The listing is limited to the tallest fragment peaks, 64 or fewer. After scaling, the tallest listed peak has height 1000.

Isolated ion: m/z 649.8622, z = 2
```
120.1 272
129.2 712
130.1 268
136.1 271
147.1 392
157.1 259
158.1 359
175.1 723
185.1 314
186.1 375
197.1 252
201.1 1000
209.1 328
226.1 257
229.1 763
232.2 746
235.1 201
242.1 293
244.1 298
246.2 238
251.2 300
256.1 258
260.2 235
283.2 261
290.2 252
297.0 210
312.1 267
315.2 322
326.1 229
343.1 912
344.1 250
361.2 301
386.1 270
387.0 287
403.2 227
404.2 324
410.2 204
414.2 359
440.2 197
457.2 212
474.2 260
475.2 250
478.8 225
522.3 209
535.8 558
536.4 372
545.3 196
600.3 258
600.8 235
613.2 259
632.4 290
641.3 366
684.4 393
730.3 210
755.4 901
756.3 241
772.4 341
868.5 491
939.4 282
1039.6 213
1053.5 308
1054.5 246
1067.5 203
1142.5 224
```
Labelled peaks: 175.1 y1 | 232.2 y2 | 361.2 y3 | 772.4 y7 | 387.0 y7 2+ | 478.8 y9 2+ | 535.8 y10 2+ | 600.3 y11 2+ | 229.1 b2 | 343.1 b3 | 414.2 b4 | 1067.5 b10 | 157.1 y1-H2O | 158.1 y1-NH3 | 326.1 b3-NH3 | 201.1 a2 | 315.2 a3 | 386.1 a4 | 1039.6 a10
Top candidate: VENALAALREGR
ID confidence: 98%
Also possible: -
Explained intensity: 38%
Protein match: 3,4-dihydroxy-2-butanone 4-phosphate synthase (ribB, P0A7J1)
Protein positions: 16-27
Stretches of unproven order: A6-R9

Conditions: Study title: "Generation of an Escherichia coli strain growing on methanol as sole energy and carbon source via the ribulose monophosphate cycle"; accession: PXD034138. The biological material was derived from Escherichia coli. Sample conditions: material: cells. Digestion was done with trypsin. Spectra were acquired on Orbitrap Fusion Lumos. Fragments were measured at unit resolution, so match them within 0.5 m/z.